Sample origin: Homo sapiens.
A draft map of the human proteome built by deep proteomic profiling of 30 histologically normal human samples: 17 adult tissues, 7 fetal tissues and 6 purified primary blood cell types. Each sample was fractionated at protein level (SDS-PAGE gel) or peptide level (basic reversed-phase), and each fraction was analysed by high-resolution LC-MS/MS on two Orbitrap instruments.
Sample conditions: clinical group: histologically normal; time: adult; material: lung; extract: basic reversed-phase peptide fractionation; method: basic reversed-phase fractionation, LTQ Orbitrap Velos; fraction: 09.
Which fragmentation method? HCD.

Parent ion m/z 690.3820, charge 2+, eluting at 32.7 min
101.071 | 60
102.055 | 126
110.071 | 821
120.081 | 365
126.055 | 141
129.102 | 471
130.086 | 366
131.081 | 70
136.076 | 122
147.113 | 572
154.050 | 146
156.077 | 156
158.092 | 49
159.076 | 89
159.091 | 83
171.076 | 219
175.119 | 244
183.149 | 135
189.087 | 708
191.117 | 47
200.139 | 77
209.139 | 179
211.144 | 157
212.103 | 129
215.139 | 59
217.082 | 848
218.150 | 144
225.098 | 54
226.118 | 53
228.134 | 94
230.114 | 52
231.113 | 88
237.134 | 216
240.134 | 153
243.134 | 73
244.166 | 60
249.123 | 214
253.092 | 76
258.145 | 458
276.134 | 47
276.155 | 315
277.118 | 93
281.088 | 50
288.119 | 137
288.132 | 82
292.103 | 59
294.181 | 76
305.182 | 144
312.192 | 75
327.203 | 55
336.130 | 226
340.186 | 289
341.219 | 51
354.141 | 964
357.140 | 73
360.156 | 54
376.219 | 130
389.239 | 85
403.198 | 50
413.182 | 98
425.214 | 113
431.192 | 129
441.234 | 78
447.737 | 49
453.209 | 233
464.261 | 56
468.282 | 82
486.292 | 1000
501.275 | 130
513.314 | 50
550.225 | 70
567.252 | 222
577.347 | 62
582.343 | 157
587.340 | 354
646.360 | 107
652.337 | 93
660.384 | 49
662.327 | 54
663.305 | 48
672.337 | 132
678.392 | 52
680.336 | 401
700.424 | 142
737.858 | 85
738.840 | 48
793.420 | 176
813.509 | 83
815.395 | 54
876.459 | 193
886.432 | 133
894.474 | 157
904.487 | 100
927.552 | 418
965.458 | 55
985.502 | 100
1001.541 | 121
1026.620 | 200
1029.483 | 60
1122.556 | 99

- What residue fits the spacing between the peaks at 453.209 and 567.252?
  Spacing 114.043 -> asparagine (N), residue mass 114.043.

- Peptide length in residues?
  Its length is 12 residues.

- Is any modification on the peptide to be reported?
  No.

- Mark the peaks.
  102.055 is imm(E), 110.071 is imm(H), 129.102 is y1-18, 130.086 is y1-17, 147.113 is y1, 183.149 is int PL-28, 189.087 is a2, 200.139 is int NL-28, 209.139 is int HV-28, 211.144 is int PL, 215.139 is int IT, 217.082 is b2, 225.098 is int DH-28, 228.134 is int NL, 237.134 is int HV, 243.134 is int LE, 253.092 is int DH, 258.145 is y2-18, 276.155 is y2, 294.181 is int ITP-18, 312.192 is int ITP, 327.203 is int VNL, 336.130 is b3-18, 340.186 is int PLE, 341.219 is int NLI, 354.141 is b3, 389.239 is y3, 425.214 is a4, 441.234 is int TPLE, 447.737 is b8^2, 453.209 is b4, 464.261 is int HVNL, 468.282 is y4-18, 486.292 is y4, 550.225 is b5-17, 567.252 is b5, 582.343 is y10^2, 587.340 is y5, 652.337 is a6, 662.327 is b6-18, 663.305 is b6-17, 680.336 is b6, 700.424 is y6, 793.420 is b7, 813.509 is y7, 876.459 is b8-18, 894.474 is b8, 927.552 is y8, 1026.620 is y9

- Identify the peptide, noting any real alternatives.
  TDHVNLITPLEK - confident

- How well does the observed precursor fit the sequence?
  The calculated m/z is 690.3801, so the error is +2.8 ppm.

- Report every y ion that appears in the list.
  y1, y2, y3, y4, y5, y6, y7, y8, y9 and y10.